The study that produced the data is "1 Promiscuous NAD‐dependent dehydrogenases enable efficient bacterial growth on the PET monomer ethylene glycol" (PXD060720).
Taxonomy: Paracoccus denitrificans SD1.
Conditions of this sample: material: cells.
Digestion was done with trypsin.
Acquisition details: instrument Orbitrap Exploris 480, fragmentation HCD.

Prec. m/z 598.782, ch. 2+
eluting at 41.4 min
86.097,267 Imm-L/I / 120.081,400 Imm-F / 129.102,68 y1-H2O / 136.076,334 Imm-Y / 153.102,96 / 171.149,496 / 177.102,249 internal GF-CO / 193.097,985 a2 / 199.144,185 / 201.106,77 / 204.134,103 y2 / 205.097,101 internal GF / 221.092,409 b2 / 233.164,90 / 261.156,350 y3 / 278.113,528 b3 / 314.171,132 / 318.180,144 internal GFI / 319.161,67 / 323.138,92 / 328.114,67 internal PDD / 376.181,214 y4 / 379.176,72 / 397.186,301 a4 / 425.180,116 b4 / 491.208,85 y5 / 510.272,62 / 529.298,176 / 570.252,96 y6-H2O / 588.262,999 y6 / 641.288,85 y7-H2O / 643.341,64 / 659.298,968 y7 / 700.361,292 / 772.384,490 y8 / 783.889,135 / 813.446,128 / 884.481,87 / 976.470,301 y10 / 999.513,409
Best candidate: GYGFIAPDDGGK
Confidence: 0.99
Not ruled out: n/a
PTMs: none
Backbone bonds with an ion: 9 of 11
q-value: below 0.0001